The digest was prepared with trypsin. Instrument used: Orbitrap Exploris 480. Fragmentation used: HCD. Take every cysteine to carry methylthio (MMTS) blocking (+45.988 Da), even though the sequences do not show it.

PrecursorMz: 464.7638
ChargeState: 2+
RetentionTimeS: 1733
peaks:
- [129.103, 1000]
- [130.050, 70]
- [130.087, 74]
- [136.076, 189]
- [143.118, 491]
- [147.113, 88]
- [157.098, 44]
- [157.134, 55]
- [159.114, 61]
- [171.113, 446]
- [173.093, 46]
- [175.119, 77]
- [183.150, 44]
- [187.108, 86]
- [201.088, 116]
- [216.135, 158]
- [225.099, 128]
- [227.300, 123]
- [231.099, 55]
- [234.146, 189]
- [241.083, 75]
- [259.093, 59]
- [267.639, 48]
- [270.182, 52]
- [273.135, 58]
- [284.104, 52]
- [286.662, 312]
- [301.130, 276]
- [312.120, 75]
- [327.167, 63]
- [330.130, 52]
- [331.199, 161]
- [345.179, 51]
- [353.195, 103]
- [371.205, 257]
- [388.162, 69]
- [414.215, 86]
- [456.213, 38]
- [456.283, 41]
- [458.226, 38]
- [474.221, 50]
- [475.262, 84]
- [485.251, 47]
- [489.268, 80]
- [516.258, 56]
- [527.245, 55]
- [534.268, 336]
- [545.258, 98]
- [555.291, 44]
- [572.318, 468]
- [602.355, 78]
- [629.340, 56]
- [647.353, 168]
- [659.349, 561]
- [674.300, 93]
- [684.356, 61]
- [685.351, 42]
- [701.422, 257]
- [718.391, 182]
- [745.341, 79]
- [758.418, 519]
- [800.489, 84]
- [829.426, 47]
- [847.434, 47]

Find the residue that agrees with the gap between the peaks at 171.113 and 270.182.
For a gap of 99.069, the match is valine (V), with residue mass 99.068.

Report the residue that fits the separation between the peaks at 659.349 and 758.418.
The gap equals 99.069 and corresponds to valine (V), which has a residue mass of 99.068.

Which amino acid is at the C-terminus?
The residue is arginine (R).

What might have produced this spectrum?
AVVSPAQTR (very high, 99%)

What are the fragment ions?
a2	143.118
b2	171.113
y1	175.119
b3	270.182
y5^2	286.662
y4	475.262
y5-NH3	555.291
y5	572.318
y6	659.349
y7	758.418

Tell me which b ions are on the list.
b2 and b3.